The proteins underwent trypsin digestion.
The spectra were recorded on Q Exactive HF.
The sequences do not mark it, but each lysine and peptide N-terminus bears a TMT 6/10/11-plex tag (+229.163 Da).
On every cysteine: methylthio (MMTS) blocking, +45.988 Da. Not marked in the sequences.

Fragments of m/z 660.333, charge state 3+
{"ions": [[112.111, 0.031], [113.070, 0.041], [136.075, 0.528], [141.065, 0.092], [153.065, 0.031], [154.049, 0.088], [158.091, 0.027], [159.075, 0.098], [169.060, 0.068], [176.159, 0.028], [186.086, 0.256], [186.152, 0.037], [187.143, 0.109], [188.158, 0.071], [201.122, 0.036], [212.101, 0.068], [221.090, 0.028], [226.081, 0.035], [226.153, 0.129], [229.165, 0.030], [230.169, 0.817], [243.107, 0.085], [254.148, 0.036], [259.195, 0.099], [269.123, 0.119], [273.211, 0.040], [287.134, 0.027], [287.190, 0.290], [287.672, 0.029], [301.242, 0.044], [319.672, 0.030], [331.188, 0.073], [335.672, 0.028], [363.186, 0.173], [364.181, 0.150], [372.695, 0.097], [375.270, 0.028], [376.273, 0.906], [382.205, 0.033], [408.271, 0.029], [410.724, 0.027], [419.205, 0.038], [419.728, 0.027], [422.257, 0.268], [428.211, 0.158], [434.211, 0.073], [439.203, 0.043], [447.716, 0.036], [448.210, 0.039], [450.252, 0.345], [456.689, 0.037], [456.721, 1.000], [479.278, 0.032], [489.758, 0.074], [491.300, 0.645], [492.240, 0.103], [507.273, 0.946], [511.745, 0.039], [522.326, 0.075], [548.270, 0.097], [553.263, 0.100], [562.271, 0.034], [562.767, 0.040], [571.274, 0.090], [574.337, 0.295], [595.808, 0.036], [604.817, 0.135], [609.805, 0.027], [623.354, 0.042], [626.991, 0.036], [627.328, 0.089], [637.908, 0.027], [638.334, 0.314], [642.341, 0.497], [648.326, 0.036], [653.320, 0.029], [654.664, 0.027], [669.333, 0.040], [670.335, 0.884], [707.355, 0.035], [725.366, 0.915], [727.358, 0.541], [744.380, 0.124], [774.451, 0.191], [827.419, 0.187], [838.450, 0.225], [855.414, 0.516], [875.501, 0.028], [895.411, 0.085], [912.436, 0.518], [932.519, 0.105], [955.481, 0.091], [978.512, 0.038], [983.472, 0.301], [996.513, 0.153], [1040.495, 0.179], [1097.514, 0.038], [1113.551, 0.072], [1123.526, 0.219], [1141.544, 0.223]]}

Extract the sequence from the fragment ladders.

The precursor sits at m/z 660.333 with charge 3+, so the neutral mass is 1977.977 Da.

The y series goes from the C-terminus, and its starting value is water plus a proton (19.018):
y1 376.273: +357.255 = K(+229.16)
y2 491.300: +115.027 = D
y3 638.334: +147.034 = M(+15.99)
y4 725.366: +87.032 = S
y5 838.450: +113.084 = L/I
y7 996.513: +158.063 = a gap that may be A + S, or G + T (this step gives no order)
Last y ion to MH+: 982.47 = residues left unassigned

The b-ion series, read from the N-terminus, with a start of 1.007 (one proton):
b1 287.190: +286.183 = G with the terminal +229.16
b2 450.252: +163.062 = Y
b3 507.273: +57.021 = G
b4 670.335: +163.062 = Y
b5 727.358: +57.023 = G
b6 855.414: +128.056 = Q
b7 912.436: +57.022 = G
b8 983.472: +71.036 = A
b9 1040.495: +57.023 = G
b10 1141.544: +101.049 = T

Peptide match GYGYGQGAGTLSM(ox)DK; calc. mass 1977.987 Da. The mass differences alone cannot distinguish L from I.

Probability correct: 0.99
Peak labels:
376.273,y1
491.300,y2
638.334,y3
319.672,y3^2+
725.366,y4
363.186,y4^2+
838.450,y5
419.728,y5^2+
996.513,y7
287.190,b1
450.252,b2
507.273,b3
670.335,b4
727.358,b5
855.414,b6
912.436,b7
983.472,b8
1040.495,b9
1141.544,b10
574.337,y3-64
287.672,y3-64^2+
707.355,y4-18
331.188,y4-64^2+
774.451,y5-64
410.724,y5-18^2+
875.501,y6-64
932.519,y7-64
978.512,y7-18
489.758,y7-18^2+
895.411,b7-17
1123.526,b10-18
259.195,a1
422.257,a2
479.278,a3
642.341,a4
827.419,a6
955.481,a8
1113.551,a10
141.065,internal GT-18
158.091,internal GQ-28
159.075,internal GT
186.086,internal GQ
201.122,internal LS
221.090,internal YG
243.107,internal GQG
287.134,internal GAGT
136.075,imm(Y)
230.169,whole tag